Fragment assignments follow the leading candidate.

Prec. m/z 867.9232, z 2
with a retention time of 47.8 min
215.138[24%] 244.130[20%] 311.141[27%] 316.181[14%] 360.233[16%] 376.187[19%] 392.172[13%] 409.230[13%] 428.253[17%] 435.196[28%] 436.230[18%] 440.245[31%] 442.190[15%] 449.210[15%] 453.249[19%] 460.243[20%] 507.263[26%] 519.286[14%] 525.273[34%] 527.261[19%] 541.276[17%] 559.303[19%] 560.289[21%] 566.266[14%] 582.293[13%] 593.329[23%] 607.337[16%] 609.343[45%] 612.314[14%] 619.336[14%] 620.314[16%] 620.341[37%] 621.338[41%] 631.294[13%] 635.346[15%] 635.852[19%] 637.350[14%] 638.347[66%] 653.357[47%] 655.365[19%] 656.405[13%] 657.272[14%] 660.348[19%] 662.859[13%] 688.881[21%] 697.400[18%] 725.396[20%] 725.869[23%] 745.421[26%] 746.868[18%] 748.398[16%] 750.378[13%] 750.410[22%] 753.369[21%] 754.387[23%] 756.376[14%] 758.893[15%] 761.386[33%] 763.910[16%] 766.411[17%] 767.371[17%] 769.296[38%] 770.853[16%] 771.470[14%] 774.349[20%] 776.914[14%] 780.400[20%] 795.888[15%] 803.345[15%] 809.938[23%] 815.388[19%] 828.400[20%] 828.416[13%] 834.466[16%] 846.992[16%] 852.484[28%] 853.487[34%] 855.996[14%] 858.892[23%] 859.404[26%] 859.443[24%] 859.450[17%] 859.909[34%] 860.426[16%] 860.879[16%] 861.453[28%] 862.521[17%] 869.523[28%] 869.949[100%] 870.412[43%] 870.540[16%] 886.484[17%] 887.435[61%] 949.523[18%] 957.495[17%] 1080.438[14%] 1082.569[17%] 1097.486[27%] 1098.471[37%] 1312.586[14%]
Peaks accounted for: b5 (638.347), y7 (769.296), b5-18 (620.341), p-17^2+i (859.909), b4 (525.273), y4-17 (435.196), y10 (1097.486), b2 (311.141), p-17^2 (859.404), b4-18 (507.263), b6 (766.411), b6-18 (748.398), y10-17 (1080.438)
Peptide call: FYITIQSLDSDGM[Oxidation]TK (prob. 90%)
Modifications: oxidation on M13
Matched intensity: 17%
Bond coverage: 5 of 14
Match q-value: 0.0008
Neutral mass: 1733.832 Da

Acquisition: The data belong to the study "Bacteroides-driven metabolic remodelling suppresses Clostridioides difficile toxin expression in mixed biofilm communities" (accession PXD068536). Taxonomy: Phocaeicola dorei CL02T00C15. Experimental condition: strain: CL02T00C15; medium: SAB+ broth. The digestion used trypsin. Spectra from timsTOF Pro.